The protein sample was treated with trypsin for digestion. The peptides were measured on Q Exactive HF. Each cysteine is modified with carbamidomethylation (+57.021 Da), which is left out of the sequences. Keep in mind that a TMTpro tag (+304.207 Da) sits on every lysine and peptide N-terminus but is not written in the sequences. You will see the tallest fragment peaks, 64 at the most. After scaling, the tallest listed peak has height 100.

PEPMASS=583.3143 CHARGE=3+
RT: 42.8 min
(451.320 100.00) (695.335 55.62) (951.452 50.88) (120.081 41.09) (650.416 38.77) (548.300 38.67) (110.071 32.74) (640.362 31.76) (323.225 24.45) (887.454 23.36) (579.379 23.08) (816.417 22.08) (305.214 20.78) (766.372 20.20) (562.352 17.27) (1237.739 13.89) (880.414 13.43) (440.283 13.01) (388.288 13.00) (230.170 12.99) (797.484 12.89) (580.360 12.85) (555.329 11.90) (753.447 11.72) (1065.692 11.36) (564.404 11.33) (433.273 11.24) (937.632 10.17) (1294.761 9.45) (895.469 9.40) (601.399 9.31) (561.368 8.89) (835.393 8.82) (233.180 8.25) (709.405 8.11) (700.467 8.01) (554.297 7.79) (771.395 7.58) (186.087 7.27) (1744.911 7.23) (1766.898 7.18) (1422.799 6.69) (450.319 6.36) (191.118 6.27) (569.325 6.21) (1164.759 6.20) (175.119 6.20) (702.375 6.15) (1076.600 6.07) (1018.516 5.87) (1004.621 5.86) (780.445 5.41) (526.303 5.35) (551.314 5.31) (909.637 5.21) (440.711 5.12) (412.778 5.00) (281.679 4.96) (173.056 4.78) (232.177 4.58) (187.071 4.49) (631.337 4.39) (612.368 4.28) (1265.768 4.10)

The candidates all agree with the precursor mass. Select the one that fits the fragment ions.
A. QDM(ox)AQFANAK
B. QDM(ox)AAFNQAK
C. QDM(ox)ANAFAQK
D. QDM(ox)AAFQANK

C, namely QDM(ox)ANAFAQK.

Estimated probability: 0.99
Peak annotations:
451.320  y1
695.335  b3
951.452  b6
120.081  imm(F)
650.416  y3
548.300  b2
887.454  b6-CH4SO
579.379  y2
816.417  b5-CH4SO
305.214  intact tag
766.372  b4
562.352  y2-NH3
880.414  b5
797.484  y4
433.273  b1
561.368  y2-H2O
186.087  int AN
702.375  b4-CH4SO
281.679  y2-NH3++
631.337  b3-CH4SO
Another precursor seems to contribute: KSIQGDGEGDGDLK [z=4] - y2 564.404, b3 937.632, b4 1065.692, b6 1237.739, b7 1294.761